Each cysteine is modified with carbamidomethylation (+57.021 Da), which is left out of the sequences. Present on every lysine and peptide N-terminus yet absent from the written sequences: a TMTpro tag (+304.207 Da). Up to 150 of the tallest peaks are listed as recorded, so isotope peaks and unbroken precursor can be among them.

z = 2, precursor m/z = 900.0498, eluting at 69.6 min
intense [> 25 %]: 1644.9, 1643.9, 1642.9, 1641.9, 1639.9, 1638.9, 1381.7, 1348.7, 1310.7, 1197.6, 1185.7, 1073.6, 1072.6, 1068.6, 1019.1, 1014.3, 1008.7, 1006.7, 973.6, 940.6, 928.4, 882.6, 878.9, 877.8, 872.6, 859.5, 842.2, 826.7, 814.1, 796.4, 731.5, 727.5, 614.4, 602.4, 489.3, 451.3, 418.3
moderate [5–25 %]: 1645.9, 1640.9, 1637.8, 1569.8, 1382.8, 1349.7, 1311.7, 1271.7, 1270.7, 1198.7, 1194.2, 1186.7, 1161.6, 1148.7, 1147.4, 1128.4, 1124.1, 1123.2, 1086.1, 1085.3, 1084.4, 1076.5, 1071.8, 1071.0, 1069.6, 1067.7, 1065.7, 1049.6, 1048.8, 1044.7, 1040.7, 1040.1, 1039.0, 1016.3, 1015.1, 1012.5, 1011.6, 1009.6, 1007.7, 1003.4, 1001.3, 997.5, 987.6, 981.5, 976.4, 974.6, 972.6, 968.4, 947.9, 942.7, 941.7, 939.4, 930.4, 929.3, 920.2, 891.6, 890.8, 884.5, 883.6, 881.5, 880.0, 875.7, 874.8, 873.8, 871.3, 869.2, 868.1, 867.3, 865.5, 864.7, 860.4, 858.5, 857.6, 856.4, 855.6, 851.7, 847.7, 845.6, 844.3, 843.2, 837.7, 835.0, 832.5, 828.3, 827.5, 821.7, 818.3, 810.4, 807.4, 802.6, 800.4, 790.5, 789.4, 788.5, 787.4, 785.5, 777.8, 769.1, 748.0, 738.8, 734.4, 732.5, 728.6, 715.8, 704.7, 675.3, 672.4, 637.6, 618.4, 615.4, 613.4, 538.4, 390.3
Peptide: IALEGANVIYK (confidence 99%)
Molecular formula: C71[13C]14H141N15[15N]4O22; Matched intensity: 41%; Cleavages seen: 10 of 10; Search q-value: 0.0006; Neutral mass: 1798.085 Da
Fragment ions: y1 (451.3), y2 (614.4), y3 (727.5), y4 (826.7), y5 (940.6), y6 (1011.6), y7 (1068.6), y8 (1197.6), y9 (1310.7), y10 (1381.7), b1 (418.3), b2 (489.3), b3 (602.4), b4 (731.5), b5 (788.5), b6 (859.5), b7 (973.6), b8 (1072.6), b9 (1185.7), b10 (1348.7), a1 (390.3), y2 isotope (615.4), y3 isotope (728.6), b4 isotope (732.5), b5 isotope (789.4), b6 isotope (860.4), y5 isotope (941.7), b7 isotope (974.6), y6 isotope (1012.5), y7 isotope (1069.6), b8 isotope (1073.6), b9 isotope (1186.7), y8 isotope (1198.7), y9 isotope (1311.7), b10 isotope (1349.7), y10 isotope (1382.8)

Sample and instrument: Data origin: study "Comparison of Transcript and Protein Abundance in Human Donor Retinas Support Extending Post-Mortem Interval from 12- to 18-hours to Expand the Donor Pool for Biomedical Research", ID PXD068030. The sample originates from Homo sapiens. The protein sample was treated with trypsin for digestion. Run on Orbitrap Eclipse, fragmented with CID. MS2 resolution: low (0.5 m/z tolerance).